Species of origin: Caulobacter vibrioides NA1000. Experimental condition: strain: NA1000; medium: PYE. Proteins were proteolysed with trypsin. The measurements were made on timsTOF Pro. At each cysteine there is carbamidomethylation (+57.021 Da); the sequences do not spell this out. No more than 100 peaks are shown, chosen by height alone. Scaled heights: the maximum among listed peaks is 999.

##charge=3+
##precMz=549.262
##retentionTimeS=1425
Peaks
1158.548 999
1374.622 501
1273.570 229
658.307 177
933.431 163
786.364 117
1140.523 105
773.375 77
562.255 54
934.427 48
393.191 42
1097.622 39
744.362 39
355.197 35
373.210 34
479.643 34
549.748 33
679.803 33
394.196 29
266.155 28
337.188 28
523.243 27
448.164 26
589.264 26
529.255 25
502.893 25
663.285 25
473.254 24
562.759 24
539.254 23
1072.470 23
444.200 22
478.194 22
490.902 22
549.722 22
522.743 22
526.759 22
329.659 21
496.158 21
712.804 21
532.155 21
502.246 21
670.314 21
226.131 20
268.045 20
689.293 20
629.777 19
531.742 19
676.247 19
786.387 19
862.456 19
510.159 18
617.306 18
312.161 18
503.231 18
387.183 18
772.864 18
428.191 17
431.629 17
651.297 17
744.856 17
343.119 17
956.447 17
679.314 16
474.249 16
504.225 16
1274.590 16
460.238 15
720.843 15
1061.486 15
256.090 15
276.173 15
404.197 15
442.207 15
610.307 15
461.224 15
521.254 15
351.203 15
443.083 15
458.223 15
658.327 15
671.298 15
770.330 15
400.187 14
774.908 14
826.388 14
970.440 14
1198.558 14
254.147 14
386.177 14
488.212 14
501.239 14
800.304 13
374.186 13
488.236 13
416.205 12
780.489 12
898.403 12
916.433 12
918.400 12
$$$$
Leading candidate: TGITDPQFQHQMSR (very strong, 99%)
Mods: none; Formula: C69H108N22O23S; Theoretical neutral mass: 1644.7678 Da; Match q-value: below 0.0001; Taxon: Caulobacter vibrioides
Ions assigned:
* 254.147 = b3-H2O
* 329.659 = y5++
* 355.197 = b4-H2O
* 373.210 = b4
* 393.191 = y3
* 458.223 = y7-H2O++
* 460.238 = a5
* 488.212 = DPQF internal
* 488.236 = b5
* 504.225 = y4-NH3
* 521.254 = y4
* 522.743 = y8-NH3++
* 523.243 = y8-NH3++ isotope
* 658.307 = y5
* 679.314 = y11-NH3++
* 744.362 = y12++
* 772.864 = y13++
* 786.364 = y6
* 933.431 = y7
* 934.427 = y7 isotope
* 1061.486 = y8
* 1140.523 = y9-H2O
* 1158.548 = y9
* 1273.570 = y10
* 1374.622 = y11